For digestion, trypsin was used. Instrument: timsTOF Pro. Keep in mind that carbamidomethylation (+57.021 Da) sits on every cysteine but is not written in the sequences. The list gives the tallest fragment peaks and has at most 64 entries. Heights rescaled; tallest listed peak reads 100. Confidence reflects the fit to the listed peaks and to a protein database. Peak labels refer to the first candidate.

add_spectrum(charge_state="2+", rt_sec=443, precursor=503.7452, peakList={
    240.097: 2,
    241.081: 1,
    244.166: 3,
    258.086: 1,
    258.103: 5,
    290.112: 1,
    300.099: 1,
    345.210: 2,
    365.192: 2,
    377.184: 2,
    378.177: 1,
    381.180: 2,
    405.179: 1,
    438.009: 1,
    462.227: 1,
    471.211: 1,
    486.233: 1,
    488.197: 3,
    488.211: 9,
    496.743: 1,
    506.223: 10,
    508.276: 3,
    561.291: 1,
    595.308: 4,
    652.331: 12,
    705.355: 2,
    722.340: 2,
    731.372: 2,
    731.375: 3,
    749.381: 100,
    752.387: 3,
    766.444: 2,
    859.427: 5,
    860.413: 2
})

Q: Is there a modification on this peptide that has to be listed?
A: None.

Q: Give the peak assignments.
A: y2 +PK at 244.166, y3 +T at 345.210, y4 +Y at 508.276, y5 +S at 595.308, y6 +G at 652.331, y7 +P at 749.381, y7-H2O at 731.372, y8-H2O at 859.427, y8-NH3 at 860.413, b2-H2O at 240.097, b2-NH3 at 241.081, internal PGSY at 405.179, internal PGSYT at 506.223

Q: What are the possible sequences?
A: EQPGSYTPK
P(correct): 0.99

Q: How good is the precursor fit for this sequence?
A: Theory gives m/z 503.7456; the error is then -0.9 ppm.

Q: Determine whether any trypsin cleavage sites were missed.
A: Zero.

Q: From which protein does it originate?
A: Vacuolar protein sorting-associated protein 29 (VPS29, P38759), residues 201 to 209.